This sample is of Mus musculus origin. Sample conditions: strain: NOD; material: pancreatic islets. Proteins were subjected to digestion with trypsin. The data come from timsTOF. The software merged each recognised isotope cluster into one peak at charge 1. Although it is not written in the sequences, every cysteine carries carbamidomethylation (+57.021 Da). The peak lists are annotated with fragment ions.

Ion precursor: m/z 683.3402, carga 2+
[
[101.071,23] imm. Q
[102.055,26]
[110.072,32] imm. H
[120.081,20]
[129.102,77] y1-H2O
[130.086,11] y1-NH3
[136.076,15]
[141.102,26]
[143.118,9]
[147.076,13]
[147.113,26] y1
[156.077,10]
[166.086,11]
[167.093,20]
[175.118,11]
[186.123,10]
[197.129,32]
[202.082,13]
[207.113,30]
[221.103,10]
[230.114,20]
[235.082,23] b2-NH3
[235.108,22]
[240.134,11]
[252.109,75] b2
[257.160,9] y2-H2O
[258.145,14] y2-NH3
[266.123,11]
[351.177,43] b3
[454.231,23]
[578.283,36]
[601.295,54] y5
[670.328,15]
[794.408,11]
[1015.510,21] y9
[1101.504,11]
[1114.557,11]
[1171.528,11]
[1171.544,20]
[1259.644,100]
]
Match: NHVISVDPNDQK (prob. 0.85); else another sequence or form (prob. 0.15)
Calculated mass: 1364.6684 Da; Precursor mass error: -1.9 ppm; Share of listed intensity explained: 42%; Bonds covered: 4 of 11; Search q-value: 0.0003; Cleavage: one end was not made by the enzyme